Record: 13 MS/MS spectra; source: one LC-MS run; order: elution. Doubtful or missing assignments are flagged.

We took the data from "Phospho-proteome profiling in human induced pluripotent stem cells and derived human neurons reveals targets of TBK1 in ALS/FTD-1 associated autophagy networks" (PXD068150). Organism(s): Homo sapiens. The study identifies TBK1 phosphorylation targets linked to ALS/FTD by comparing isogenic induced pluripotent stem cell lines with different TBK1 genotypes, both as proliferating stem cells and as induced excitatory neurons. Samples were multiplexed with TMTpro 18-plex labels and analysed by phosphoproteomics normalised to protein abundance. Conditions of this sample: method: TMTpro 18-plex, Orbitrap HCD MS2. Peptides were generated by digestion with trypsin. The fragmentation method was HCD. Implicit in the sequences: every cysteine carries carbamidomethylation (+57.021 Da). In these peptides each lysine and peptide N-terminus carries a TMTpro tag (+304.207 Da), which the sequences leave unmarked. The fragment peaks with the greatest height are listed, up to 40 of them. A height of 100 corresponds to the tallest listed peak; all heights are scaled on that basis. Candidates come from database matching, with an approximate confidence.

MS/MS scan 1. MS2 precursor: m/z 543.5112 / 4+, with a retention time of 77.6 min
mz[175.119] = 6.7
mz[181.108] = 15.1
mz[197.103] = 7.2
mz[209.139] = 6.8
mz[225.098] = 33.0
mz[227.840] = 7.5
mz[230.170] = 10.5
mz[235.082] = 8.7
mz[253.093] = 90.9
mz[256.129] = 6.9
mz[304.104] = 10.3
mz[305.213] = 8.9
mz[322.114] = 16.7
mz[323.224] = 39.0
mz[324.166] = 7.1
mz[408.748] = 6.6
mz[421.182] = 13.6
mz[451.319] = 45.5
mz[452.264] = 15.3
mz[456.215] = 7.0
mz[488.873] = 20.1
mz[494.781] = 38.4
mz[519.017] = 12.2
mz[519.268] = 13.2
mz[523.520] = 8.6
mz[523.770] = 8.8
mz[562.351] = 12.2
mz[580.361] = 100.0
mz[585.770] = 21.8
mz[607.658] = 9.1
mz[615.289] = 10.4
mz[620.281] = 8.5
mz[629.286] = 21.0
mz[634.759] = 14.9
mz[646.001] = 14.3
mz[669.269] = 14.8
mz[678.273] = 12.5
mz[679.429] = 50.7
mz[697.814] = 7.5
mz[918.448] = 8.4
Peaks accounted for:
- 197.10: SH-CO internal
- 225.10: SH internal
- 305.21: tag ion
- 324.17: SHV internal
- 408.75: y4²⁺
- 451.32: y1
- 452.26: y5²⁺
- 519.02: prec-H3PO4⁴⁺
- 519.27: prec-H3PO4⁴⁺+i
- 562.35: y2-H2O
- 580.36: y2
- 585.77: b8-H3PO4²⁺
- 629.29: b9-H3PO4²⁺
- 634.76: b8²⁺
- 669.27: b9-H2O²⁺
- 678.27: b9²⁺
- 679.43: y3
- 697.81: b10-H3PO4²⁺
Proposed sequence: HDS[Phospho]VENSDSHVEK
P(correct): 0.65
Not ruled out: HDSVENS[Phospho]DSHVEK 0.20
The peaks do not settle the modification site.
Organism: Homo sapiens

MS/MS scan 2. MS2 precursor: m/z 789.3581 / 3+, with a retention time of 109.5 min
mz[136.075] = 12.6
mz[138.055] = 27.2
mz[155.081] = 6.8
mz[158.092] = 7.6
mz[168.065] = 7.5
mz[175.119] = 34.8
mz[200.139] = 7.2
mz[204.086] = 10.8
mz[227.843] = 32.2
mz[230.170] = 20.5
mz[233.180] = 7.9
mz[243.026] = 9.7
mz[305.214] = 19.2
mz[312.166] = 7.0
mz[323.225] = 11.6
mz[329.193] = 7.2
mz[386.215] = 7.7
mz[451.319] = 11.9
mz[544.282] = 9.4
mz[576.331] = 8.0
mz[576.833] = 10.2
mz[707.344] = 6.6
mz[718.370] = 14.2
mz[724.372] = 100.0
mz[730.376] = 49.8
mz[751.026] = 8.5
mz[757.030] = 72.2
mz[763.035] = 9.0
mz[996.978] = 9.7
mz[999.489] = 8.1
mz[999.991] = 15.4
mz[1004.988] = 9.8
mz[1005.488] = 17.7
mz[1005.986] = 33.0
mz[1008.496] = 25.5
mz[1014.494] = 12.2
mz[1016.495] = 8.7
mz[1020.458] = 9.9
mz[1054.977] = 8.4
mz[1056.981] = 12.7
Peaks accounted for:
- 136.08: Y immonium
- 158.09: y1-NH3
- 175.12: y1
- 305.21: tag ion
- 312.17: y3-NH3
- 329.19: y3
- 386.22: y4
- 544.28: y6
- 576.33: b5-H3PO4²⁺
- 576.83: b5-H3PO4²⁺+i
- 707.34: y7
Proposed sequence: EKSES[Phospho]GGS[Phospho]EYGTGPGR
P(correct): 0.50
Not ruled out: EKS[Phospho]ESGGS[Phospho]EYGTGPGR 0.35
The peaks do not settle the modification site.
Organism: Homo sapiens

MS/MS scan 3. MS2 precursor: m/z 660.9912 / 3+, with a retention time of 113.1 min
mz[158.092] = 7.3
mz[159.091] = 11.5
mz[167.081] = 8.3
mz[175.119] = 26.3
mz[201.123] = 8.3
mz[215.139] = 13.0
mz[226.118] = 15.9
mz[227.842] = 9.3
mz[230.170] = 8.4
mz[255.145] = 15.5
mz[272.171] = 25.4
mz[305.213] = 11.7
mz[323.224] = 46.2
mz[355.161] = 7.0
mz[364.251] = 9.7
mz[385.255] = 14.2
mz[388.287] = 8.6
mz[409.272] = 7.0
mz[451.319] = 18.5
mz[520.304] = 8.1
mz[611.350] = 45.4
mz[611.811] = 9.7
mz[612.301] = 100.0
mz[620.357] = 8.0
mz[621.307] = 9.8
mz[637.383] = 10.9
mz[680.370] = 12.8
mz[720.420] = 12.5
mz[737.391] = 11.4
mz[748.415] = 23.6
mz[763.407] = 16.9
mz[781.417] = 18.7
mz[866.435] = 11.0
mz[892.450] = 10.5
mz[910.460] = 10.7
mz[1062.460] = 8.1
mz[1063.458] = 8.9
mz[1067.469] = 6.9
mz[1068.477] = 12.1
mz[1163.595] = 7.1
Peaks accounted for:
- 158.09: y1-NH3
- 175.12: y1
- 255.15: y2-NH3
- 272.17: y2
- 305.21: tag ion
- 355.16: PQE internal
- 385.26: y3
- 611.35: y5
- 620.36: b3
- 680.37: y6-H3PO4
- 720.42: a4
- 748.42: b4
- 781.42: y7-H3PO4
- 910.46: y8-H3PO4
Proposed sequence: LDSQPQETS[Phospho]PELPR
P(correct): 0.98
Not ruled out: none
Monoisotopic mass: 1979.9526 Da; Precursor error: -0.4 ppm; Backbone bonds with an ion: 6 of 13; Organism: Homo sapiens

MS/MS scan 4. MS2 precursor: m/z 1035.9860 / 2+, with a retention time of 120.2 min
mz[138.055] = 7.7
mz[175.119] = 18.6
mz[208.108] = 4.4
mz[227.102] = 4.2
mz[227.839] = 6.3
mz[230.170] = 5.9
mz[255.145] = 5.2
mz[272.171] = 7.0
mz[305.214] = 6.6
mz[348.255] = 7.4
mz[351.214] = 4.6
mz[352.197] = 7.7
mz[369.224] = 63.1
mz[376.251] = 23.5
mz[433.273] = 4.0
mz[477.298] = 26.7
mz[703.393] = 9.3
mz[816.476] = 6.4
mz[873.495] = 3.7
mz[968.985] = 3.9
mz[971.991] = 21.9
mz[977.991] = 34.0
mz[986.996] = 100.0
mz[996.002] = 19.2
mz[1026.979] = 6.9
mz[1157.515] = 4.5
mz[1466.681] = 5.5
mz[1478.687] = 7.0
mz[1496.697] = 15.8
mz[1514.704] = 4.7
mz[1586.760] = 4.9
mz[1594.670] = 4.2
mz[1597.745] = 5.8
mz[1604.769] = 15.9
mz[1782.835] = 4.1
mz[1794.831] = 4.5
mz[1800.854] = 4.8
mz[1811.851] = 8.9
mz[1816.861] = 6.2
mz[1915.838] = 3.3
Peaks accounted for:
- 175.12: y1
- 227.10: PE internal
- 255.15: y2-NH3
- 272.17: y2
- 305.21: tag ion
- 348.26: a1
- 351.21: y3-H2O
- 352.20: y3-NH3
- 369.22: y3
- 376.25: b1
- 477.30: b2
- 703.39: b4
- 816.48: b5
- 873.50: b6
- 987.00: prec-H3PO4²⁺
- 1026.98: prec-H2O²⁺
- 1157.52: y12-H3PO4
- 1496.70: y15-H3PO4
- 1594.67: y15
- 1597.75: y16-H3PO4
- 1604.77: b14-H3PO4
Proposed sequence: ATPELGSSENSASS[Phospho]PPR
P(correct): 0.85
Not ruled out: none
Monoisotopic mass: 2069.9591 Da; Precursor error: -0.8 ppm; Backbone bonds with an ion: 8 of 16; Organism: Homo sapiens

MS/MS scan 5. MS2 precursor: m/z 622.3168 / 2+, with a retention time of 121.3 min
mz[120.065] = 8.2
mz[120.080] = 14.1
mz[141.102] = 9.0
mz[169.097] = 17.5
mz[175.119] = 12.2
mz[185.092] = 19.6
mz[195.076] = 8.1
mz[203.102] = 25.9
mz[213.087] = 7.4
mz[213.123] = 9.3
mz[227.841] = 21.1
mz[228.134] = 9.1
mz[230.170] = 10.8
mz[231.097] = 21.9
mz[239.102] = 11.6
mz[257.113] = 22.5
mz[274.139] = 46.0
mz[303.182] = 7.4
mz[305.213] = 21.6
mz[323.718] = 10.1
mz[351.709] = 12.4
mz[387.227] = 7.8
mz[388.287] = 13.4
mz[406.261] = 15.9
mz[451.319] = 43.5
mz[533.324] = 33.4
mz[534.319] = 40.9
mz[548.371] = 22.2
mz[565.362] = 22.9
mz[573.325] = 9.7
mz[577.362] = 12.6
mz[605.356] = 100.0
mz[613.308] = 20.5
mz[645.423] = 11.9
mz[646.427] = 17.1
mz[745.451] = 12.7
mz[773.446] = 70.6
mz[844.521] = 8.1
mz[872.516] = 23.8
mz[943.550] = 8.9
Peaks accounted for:
- 120.07: y1
- 141.10: AP-CO internal
- 169.10: AP internal
- 203.10: y2-H3PO4
- 274.14: y3-H3PO4
- 305.21: tag ion
- 406.26: b1
- 534.32: b2
- 573.33: prec-H3PO4²⁺
- 577.36: a3
- 605.36: b3
- 613.31: prec-H2O²⁺
- 745.45: a5
- 773.45: b5
- 844.52: a6
- 872.52: b6
- 943.55: b7
Proposed sequence: TQAPAVAT[Phospho]T
P(correct): 0.90
Not ruled out: TQAPAVATT[Phospho] 0.05
The peaks do not settle the modification site.
Monoisotopic mass: 1242.6182 Da; Precursor error: +0.7 ppm; Backbone bonds with an ion: 7 of 8; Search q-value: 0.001; Organism: Homo sapiens

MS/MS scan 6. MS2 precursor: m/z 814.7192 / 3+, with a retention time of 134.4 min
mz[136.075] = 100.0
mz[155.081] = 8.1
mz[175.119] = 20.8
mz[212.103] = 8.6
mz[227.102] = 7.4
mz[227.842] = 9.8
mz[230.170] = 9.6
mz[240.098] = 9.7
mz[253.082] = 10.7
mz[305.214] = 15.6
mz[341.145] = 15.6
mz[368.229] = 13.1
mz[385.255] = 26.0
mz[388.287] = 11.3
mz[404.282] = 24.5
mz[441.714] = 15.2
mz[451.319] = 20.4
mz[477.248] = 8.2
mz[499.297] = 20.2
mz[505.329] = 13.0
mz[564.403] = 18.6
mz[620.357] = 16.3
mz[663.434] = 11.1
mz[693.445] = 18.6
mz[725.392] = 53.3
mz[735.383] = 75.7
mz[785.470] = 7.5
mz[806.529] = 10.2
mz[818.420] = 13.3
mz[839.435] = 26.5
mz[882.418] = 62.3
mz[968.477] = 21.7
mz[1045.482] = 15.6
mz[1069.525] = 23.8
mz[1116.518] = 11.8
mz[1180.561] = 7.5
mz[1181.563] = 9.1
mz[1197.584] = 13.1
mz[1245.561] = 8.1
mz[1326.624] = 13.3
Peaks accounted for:
- 136.08: Y immonium
- 175.12: y1
- 212.10: NP internal
- 227.10: PE internal
- 305.21: tag ion
- 341.15: ENP internal
- 368.23: y3-NH3
- 385.26: y3
- 404.28: b1
- 499.30: y4
- 505.33: b2
- 620.36: b3
- 725.39: y6
- 735.38: b4
- 818.42: b5-CH4SO
- 839.44: y7
- 882.42: b5
- 968.48: y8
- 1045.48: b6
- 1069.53: y9
- 1116.52: b7
- 1180.56: y10-NH3
- 1181.56: b8-CH4SO
- 1197.58: y10
- 1245.56: b8
- 1326.62: y11
Proposed sequence: VTDDM[Oxidation]YAEQTENPENPLR
P(correct): 0.99
Not ruled out: none
Monoisotopic mass: 2441.1341 Da; Precursor error: +0.7 ppm; Backbone bonds with an ion: 15 of 17; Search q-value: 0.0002; Organism: Homo sapiens

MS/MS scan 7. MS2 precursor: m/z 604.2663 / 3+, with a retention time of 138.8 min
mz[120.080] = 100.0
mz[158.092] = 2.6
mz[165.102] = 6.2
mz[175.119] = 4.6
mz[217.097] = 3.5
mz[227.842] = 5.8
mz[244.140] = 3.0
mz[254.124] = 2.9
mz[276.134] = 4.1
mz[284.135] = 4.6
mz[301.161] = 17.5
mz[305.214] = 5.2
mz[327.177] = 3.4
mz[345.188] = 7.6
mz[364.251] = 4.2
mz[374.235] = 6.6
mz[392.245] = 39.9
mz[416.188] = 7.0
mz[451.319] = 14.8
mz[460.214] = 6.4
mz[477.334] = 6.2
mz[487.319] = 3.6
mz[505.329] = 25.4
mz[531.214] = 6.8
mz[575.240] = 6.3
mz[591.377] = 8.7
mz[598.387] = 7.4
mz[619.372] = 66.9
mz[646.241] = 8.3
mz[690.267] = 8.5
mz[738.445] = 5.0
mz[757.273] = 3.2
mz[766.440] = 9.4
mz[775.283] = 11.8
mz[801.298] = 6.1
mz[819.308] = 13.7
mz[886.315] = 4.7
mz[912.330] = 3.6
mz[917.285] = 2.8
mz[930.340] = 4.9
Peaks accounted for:
- 120.08: F immonium
- 158.09: y1-NH3
- 175.12: y1
- 244.14: y2-H3PO4
- 276.13: FQ internal
- 305.21: tag ion
- 345.19: y3-H3PO4
- 364.25: a1
- 392.25: b1
- 460.21: y4-H3PO4
- 477.33: a2
- 487.32: b2-H2O
- 505.33: b2
- 575.24: y5-H3PO4
- 591.38: a3
- 619.37: b3
- 690.27: y6-H3PO4
- 738.45: a4
- 766.44: b4
- 819.31: y7-H3PO4
- 917.29: y7
Proposed sequence: SLNFQEDDDTS[Phospho]R
P(correct): 0.85
Not ruled out: SLNFQEDDDT[Phospho]SR 0.10
The peaks do not settle the modification site.
Monoisotopic mass: 1809.7743 Da; Precursor error: +1.5 ppm; Backbone bonds with an ion: 6 of 11; Organism: Homo sapiens

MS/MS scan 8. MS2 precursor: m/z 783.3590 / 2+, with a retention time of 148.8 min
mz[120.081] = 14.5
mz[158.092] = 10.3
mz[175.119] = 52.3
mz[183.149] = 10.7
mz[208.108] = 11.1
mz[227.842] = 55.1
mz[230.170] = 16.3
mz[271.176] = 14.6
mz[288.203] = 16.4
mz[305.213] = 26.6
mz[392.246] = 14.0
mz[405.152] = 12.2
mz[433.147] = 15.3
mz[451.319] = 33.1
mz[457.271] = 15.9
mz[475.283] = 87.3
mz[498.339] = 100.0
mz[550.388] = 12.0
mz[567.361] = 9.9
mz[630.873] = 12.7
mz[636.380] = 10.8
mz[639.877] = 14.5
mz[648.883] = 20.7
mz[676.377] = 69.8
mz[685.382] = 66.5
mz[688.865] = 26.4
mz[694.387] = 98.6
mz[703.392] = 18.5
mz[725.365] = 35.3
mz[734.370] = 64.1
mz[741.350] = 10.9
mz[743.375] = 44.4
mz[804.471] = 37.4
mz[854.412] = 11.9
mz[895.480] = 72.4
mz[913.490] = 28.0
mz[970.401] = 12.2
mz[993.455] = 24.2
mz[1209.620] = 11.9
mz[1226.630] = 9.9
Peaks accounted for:
- 158.09: y1-NH3
- 175.12: y1
- 271.18: y2-NH3
- 288.20: y2
- 305.21: tag ion
- 392.25: b1
- 475.28: b2-H3PO4
- 498.34: y4
- 567.36: y5-H3PO4
- 734.37: prec-H3PO4²⁺
- 741.35: b4
- 895.48: y8-H3PO4
- 970.40: b6-H3PO4
- 993.46: y8
Proposed sequence: ST[Phospho]PACS[Phospho]PILR
P(correct): 0.99
Not ruled out: none
Monoisotopic mass: 1564.7046 Da; Precursor error: -0.8 ppm; Backbone bonds with an ion: 6 of 9; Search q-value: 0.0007; Organism: Homo sapiens

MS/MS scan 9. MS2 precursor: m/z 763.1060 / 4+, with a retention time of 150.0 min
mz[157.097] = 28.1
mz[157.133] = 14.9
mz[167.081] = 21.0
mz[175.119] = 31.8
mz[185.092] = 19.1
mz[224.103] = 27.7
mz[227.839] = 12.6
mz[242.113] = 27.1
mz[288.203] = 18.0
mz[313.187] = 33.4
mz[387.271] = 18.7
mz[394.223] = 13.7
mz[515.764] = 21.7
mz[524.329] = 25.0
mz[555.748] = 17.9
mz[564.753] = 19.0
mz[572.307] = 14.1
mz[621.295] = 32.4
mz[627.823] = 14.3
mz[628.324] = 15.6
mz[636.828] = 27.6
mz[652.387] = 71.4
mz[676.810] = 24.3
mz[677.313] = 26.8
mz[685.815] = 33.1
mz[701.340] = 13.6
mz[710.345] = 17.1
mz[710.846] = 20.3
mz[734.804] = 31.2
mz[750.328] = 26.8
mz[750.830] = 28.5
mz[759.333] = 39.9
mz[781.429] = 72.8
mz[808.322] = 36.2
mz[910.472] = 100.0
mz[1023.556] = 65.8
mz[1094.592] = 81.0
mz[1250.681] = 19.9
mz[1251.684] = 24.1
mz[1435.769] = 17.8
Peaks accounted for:
- 157.10: GV internal
- 167.08: PS-H2O internal
- 175.12: y1
- 185.09: PS internal
- 224.10: PSG-H2O internal
- 242.11: PSG internal
- 288.20: y2
- 387.27: y3
- 394.22: b4-H3PO4²⁺
- 524.33: y4
- 564.75: b7-H3PO4²⁺
- 621.30: b8-H3PO4²⁺
- 652.39: y6
- 685.82: b9-H3PO4²⁺
- 734.80: b9²⁺
- 759.33: b10-H3PO4²⁺
- 781.43: y7
- 808.32: b10²⁺
- 910.47: y8
- 1023.56: y9
- 1094.59: y10
- 1250.68: y12
- 1251.68: y12+i
Proposed sequence: RQES[Phospho]SSS[Phospho]LEM[Oxidation]PSGVALEEGAHVLR
P(correct): 0.45
Not ruled out: RQES[Phospho]SS[Phospho]SLEM[Oxidation]PSGVALEEGAHVLR 0.20; RQES[Phospho]S[Phospho]SSLEM[Oxidation]PSGVALEEGAHVLR 0.20
The peaks do not settle the modification site.
Organism: Homo sapiens

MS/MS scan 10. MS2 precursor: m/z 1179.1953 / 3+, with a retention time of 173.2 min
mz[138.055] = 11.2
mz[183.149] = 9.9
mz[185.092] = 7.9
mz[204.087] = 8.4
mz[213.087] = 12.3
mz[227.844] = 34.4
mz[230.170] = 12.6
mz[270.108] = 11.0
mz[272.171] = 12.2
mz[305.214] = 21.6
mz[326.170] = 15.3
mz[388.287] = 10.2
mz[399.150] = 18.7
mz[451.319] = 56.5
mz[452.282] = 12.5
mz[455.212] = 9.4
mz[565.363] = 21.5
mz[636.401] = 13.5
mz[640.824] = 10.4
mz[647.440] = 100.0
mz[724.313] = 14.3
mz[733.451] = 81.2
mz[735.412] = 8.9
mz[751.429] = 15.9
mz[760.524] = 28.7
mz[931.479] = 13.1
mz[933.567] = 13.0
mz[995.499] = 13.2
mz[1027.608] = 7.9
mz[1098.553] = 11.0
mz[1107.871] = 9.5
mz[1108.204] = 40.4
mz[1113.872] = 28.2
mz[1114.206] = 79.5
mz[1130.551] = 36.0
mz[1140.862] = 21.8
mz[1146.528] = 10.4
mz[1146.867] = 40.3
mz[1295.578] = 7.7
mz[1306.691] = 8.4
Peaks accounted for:
- 305.21: tag ion
- 451.32: y1
- 452.28: b1
- 565.36: b2
- 636.40: b3
- 640.82: b8²⁺
- 733.45: y4
- 751.43: b4
- 933.57: y6
- 995.50: b6
- 1146.53: prec-H3PO4³⁺
- 1146.87: prec-H3PO4³⁺+i
Proposed sequence: FLADEDREPGSSAS[Phospho]S[Phospho]DTEEDSLPANK
P(correct): 0.15
Not ruled out: FLADEDREPGSS[Phospho]ASS[Phospho]DTEEDSLPANK 0.10; FLADEDREPGSS[Phospho]AS[Phospho]SDTEEDSLPANK 0.10; FLADEDREPGS[Phospho]SASS[Phospho]DTEEDSLPANK 0.10
The peaks do not settle the modification site.

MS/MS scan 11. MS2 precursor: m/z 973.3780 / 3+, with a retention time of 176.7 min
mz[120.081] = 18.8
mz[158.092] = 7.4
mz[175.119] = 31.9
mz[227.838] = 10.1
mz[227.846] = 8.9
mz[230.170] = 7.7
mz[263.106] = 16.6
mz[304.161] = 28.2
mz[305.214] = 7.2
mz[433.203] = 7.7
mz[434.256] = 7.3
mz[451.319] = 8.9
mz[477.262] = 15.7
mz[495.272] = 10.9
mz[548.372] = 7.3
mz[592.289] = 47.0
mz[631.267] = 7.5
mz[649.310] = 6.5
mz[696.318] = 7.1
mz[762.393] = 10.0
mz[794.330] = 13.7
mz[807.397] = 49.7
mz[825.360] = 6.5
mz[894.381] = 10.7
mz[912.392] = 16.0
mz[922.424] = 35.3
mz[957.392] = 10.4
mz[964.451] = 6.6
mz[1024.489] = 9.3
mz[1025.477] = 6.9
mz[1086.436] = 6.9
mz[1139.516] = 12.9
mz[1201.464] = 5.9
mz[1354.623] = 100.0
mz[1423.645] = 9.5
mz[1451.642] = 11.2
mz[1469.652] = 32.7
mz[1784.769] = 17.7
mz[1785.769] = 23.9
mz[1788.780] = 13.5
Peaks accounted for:
- 158.09: y1-NH3
- 175.12: y1
- 304.16: y2
- 305.21: tag ion
- 433.20: y3
- 434.26: b1
- 631.27: y5-H3PO4
- 696.32: b3
- 794.33: y6-H3PO4
- 825.36: b4
- 894.38: b5-H2O
- 912.39: b5
- 957.39: y7-H3PO4
- 1025.48: b6
- 1086.44: y8-H3PO4
- 1201.46: y9-H3PO4
Proposed sequence: EM[Oxidation]DESLANLS[Phospho]EDEYYS[Phospho]EEER
P(correct): 0.99
Not ruled out: none
Monoisotopic mass: 2917.1098 Da; Precursor error: +0.8 ppm; Backbone bonds with an ion: 8 of 19; Organism: Homo sapiens

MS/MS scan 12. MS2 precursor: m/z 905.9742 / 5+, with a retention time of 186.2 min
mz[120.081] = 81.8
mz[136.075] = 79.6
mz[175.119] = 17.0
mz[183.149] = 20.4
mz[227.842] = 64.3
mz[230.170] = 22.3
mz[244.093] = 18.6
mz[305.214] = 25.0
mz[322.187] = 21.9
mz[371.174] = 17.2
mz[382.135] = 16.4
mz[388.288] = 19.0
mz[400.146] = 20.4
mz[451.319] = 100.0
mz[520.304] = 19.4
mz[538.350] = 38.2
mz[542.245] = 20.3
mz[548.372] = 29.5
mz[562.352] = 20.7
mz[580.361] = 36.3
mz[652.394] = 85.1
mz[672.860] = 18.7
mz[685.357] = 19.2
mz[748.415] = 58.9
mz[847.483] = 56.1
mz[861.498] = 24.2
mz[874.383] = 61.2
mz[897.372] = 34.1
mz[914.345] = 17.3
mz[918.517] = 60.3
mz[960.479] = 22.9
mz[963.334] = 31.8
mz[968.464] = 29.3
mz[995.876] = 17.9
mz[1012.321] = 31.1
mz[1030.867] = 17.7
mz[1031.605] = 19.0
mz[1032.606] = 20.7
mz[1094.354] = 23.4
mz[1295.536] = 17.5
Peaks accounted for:
- 120.08: F immonium
- 136.08: Y immonium
- 305.21: tag ion
- 371.17: ICP internal
- 451.32: y1
- 538.35: y2
- 542.25: PITDD internal
- 652.39: y3
- 685.36: b4
- 960.48: y15²⁺
- 963.33: b16-H3PO4²⁺
- 1012.32: b16²⁺
Proposed sequence: AGHDGDS[Phospho]DGDS[Phospho]DDEEGYFICPITDDPSSNQNVNSK
P(correct): 0.55
Not ruled out: none

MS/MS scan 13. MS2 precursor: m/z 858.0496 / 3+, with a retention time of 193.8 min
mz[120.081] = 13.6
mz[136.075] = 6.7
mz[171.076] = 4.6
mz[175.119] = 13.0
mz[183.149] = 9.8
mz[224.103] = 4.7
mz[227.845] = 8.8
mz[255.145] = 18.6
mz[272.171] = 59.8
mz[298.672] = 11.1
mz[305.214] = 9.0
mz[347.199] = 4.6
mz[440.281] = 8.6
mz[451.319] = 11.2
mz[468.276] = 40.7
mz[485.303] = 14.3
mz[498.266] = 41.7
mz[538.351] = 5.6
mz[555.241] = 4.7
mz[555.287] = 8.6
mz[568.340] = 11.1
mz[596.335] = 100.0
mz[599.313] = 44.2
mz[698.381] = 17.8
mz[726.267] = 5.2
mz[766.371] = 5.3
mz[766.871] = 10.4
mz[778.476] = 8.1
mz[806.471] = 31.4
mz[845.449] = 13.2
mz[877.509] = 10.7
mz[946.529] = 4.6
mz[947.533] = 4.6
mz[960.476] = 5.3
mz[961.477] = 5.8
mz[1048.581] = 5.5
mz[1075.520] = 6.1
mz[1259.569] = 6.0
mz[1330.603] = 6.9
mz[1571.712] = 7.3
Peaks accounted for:
- 120.08: F immonium
- 136.08: Y immonium
- 175.12: y1
- 255.15: y2-NH3
- 272.17: y2
- 305.21: tag ion
- 440.28: a1
- 468.28: b1
- 498.27: y4
- 568.34: a2
- 596.34: b2
- 599.31: y5
- 698.38: y6
- 778.48: a4
- 806.47: b4
- 845.45: y7
- 877.51: b5
- 946.53: b6-H3PO4
- 947.53: b6-H3PO4+i
- 960.48: y8
- 961.48: y8+i
Proposed sequence: YQPLAS[Phospho]TAS[Phospho]DNDFVTPEPR
P(correct): 0.60
Not ruled out: YQPLAS[Phospho]T[Phospho]ASDNDFVTPEPR 0.25; YQPLAST[Phospho]AS[Phospho]DNDFVTPEPR 0.15
The peaks do not settle the modification site.
Organism: Homo sapiens